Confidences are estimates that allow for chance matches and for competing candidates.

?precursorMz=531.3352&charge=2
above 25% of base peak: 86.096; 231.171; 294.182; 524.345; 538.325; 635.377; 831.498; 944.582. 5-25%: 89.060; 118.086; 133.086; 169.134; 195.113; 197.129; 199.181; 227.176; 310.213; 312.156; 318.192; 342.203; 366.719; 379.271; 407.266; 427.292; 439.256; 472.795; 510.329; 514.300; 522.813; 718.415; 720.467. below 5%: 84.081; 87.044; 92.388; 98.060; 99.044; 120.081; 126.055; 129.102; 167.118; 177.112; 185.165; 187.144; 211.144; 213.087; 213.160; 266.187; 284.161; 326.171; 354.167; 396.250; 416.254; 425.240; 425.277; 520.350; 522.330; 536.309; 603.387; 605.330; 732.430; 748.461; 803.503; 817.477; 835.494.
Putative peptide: LLDPVPPVLV
Estimated probability: 99%
Not ruled out: none
Chemical formula: C52H88N10O13
Monoisotopic mass: 1060.6532 Da
Precursor mass error: +2.5 ppm
Explained intensity: 79%
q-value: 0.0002
Fragment assignments:
| m/z | ion |
|---|---|
| 86.10 | immonium L/I |
| 118.09 | y1 |
| 167.12 | internal PP-CO |
| 169.13 | internal PV-CO |
| 195.11 | internal PP |
| 197.13 | internal PV |
| 199.18 | a2 |
| 213.09 | internal DP |
| 213.16 | y2-H2O |
| 227.18 | b2 |
| 231.17 | y2 |
| 294.18 | internal PVP |
| 310.21 | internal PVL |
| 312.16 | internal DPV |
| 326.17 | internal LDP |
| 342.20 | b3 |
| 407.27 | internal PPVL |
| 425.24 | internal LDPV |
| 427.29 | y4 |
| 439.26 | b4 |
| 510.33 | a5 |
| 522.33 | parent-H2O^2 |
| 524.35 | y5 |
| 538.33 | b5 |
| 603.39 | internal PVPPVL |
| 635.38 | b6 |
| 720.47 | y7 |
| 732.43 | b7 |
| 803.50 | a8 |
| 817.48 | y8-H2O |
| 831.50 | b8 |
| 835.49 | y8 |
| 944.58 | b9 |

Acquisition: Biological source: Homo sapiens. Recorded for this sample: run type: fraction series; strain: SK-N-MC expressing HLA-A*02:01; material: cells; health: Ewing sarcoma; treatment: interferon gamma; dose: 100 IU/mL; time: 24 h; extract: HLA class I peptides (bb7.2 immunoprecipitation); fraction: 3. Prep note: protease digestion skipped. Instrument: Orbitrap Fusion (fragmentation by HCD).